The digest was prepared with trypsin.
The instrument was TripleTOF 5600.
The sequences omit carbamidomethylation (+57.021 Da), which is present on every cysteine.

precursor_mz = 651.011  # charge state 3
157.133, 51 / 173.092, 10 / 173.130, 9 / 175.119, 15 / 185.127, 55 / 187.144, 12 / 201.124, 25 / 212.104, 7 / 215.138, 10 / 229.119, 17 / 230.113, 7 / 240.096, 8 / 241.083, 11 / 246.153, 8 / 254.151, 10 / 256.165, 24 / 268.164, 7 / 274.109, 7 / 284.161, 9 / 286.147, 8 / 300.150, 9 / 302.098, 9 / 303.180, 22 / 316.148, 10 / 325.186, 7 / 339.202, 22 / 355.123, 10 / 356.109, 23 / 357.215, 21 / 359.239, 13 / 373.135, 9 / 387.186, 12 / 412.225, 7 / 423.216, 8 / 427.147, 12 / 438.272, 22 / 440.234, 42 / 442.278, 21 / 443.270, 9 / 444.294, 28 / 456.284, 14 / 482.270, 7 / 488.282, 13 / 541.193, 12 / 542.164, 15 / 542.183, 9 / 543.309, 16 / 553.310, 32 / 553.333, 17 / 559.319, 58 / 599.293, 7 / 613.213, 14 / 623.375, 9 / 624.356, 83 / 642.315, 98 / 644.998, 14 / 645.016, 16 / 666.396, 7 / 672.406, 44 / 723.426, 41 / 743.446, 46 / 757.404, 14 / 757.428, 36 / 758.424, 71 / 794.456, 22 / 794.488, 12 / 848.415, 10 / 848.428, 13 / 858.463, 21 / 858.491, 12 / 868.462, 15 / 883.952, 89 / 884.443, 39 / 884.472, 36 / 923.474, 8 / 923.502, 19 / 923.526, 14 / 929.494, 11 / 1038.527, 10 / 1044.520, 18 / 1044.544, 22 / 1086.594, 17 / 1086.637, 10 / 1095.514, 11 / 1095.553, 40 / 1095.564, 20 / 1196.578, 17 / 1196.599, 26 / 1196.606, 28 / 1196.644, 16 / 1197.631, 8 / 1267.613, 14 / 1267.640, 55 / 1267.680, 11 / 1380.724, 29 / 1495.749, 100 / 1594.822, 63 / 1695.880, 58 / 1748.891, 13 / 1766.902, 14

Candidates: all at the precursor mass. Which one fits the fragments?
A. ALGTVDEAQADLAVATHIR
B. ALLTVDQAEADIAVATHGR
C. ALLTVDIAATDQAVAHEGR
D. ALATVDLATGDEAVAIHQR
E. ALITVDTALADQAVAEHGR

Selected: D, ALATVDLATGDEAVAIHQR. Matched fragment ions of the b and y series: 5 for A, 4 for B, 4 for C, 23 for D and 4 for E.

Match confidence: 0.99
Peaks accounted for:
| m/z | ion |
|---|---|
| 157.133 | a2 |
| 173.092 | internal AT |
| 173.130 | internal TV-CO |
| 175.119 | y1 |
| 185.127 | b2 |
| 201.124 | internal TV |
| 212.104 | y3-NH3^2 |
| 229.119 | internal DL |
| 230.113 | internal ATG |
| 256.165 | b3 |
| 286.147 | y2-NH3 |
| 300.150 | internal DLA |
| 302.098 | internal GDE |
| 303.180 | y2 |
| 316.148 | internal TVD |
| 339.202 | b4-H2O |
| 357.215 | b4 |
| 373.135 | internal GDEA |
| 387.186 | internal ATVD |
| 423.216 | y3-NH3 |
| 438.272 | b5-H2O |
| 440.234 | y3 |
| 456.284 | b5 |
| 553.310 | y4 |
| 624.356 | y5 |
| 645.016 | prec-H2O^3 |
| 723.426 | y6 |
| 794.456 | y7 |
| 848.428 | y16^2 |
| 883.952 | y17^2 |
| 884.443 | y17^2 M+1 |
| 923.502 | y8 |
| 1038.527 | y9 |
| 1095.553 | y10 |
| 1196.599 | y11 |
| 1267.640 | y12 |
| 1380.724 | y13 |
| 1495.749 | y14 |
| 1594.822 | y15 |
| 1695.880 | y16 |
| 1748.891 | y17-H2O |
| 1766.902 | y17 |
Probable co-eluting peptide: TISLQPTDGLVR, 2+, precursor 650.37. Ions: b2 215.138, y4 444.294, b5 543.309, y5 559.319, y7 757.428